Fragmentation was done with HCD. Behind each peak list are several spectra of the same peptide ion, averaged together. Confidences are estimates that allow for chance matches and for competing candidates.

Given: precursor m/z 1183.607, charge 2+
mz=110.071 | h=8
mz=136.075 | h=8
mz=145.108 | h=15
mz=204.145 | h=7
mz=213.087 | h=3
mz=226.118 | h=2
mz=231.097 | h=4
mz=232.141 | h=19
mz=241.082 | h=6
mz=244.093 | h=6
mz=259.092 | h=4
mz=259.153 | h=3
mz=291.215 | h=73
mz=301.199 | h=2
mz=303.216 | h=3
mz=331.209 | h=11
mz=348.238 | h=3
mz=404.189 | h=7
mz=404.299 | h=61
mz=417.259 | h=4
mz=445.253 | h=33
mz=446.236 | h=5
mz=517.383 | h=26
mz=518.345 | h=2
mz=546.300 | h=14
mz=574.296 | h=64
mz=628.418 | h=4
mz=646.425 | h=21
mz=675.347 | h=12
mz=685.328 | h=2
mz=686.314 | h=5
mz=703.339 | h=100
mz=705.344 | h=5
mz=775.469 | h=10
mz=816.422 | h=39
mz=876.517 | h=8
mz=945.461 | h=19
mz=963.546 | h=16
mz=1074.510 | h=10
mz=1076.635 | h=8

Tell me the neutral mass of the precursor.
Computed: 2365.199 Da. Method: (m/z − 1.00728) × 2.

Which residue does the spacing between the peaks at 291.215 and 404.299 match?
The residue matching the gap of 113.084 is leucine or isoleucine (L/I), residue mass 113.084.

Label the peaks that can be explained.
291.215	y1
404.299	y2
517.383	y3
646.425	y4
775.469	y5
876.517	y6
963.546	y7
1076.635	y8
232.141	b1
331.209	b2
445.253	b3
574.296	b4
703.339	b5
816.422	b6
945.461	b7
1074.510	b8
628.418	y4-H2O
685.328	b5-H2O
686.314	b5-NH3
204.145	a1
303.216	a2
417.259	a3
546.300	a4
675.347	a5
213.087	internal ET-H2O
231.097	internal ET
241.082	internal EE-H2O
244.093	internal NE
259.092	internal EE
145.108	cleaved tag

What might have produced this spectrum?
[+144.1021]-SVNEEIEETDLSTEEIIK[+144.1021]
Conf.: firm, 99%
Next best: -

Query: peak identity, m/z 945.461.
The peak at m/z 945.461 is assigned to b7, which represents the first 7 residues (SVNEEIE), charge 1+.

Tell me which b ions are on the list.
b1, b2, b3, b4, b5, b6, b7 and b8.

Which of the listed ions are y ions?
y1, y2, y3, y4, y5, y6, y7 and y8.